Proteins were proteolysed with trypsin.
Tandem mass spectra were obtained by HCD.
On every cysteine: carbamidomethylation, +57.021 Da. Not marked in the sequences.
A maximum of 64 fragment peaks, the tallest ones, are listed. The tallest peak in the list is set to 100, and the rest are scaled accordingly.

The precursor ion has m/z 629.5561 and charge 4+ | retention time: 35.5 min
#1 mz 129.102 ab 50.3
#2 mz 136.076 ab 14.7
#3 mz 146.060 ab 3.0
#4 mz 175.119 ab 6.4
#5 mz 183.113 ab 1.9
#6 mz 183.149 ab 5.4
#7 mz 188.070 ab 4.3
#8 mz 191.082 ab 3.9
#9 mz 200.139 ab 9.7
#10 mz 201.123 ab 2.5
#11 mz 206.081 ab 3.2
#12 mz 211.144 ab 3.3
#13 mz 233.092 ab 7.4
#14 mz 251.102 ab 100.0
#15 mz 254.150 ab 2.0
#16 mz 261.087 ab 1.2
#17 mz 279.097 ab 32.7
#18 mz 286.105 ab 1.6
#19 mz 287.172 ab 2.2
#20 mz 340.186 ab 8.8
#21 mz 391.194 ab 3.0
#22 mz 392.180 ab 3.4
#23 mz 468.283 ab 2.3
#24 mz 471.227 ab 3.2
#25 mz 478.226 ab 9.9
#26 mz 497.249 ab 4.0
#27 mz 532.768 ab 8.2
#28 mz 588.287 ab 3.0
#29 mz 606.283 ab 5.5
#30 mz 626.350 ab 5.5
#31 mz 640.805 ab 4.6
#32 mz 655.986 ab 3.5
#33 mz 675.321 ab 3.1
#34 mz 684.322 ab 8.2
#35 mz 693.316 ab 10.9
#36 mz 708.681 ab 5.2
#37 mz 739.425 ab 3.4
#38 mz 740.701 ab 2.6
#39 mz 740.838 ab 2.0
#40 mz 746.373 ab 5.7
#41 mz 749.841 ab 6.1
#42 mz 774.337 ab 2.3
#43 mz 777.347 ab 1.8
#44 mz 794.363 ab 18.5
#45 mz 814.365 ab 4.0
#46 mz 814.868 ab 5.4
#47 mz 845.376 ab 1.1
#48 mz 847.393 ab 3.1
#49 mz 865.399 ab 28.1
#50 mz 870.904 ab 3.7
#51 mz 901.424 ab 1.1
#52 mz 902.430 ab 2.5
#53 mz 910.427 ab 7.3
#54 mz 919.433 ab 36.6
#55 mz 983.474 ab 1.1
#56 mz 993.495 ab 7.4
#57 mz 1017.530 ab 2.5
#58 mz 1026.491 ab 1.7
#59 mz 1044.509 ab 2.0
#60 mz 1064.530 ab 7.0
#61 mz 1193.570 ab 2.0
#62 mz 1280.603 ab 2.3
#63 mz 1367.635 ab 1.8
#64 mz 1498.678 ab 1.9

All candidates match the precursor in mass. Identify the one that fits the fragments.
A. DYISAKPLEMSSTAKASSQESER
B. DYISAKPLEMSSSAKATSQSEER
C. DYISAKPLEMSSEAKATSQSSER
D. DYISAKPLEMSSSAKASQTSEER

Answer: C
Matching b and y ions: 19 for A, 18 for B, 28 for C and 18 for D.

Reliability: 99%
Peaks accounted for: 136.076 (immonium Y), 175.119 (y1), 183.113 (int(IS-H2O)), 183.149 (int(PL-CO)), 200.139 (int(AK)), 201.123 (int(IS)), 211.144 (int(PL)), 251.102 (a2), 261.087 (b2-H2O), 279.097 (b2), 287.172 (int(SAK)), 340.186 (int(PLE)), 391.194 (y3), 392.180 (b3), 468.283 (int(KPLE)), 471.227 (int(PLEM)), 478.226 (y4), 497.249 (y9++), 532.768 (y10++), 588.287 (y11-H2O++), 606.283 (y5), 640.805 (y12++), 655.986 (y18+++), 675.321 (y13-H2O++), 684.322 (y13++), 693.316 (y6), 708.681 (y20+++), 740.838 (y14-H2O++), 746.373 (y21+++), 749.841 (y14++), 794.363 (y7), 814.365 (y15++), 814.868 (y15++ isotope), 847.393 (y8-H2O), 865.399 (y8), 870.904 (y16++), 910.427 (y17-H2O++), 919.433 (y17++), 983.474 (y18++), 993.495 (y9), 1017.530 (b9), 1064.530 (y10), 1193.570 (y11), 1280.603 (y12), 1367.635 (y13), 1498.678 (y14)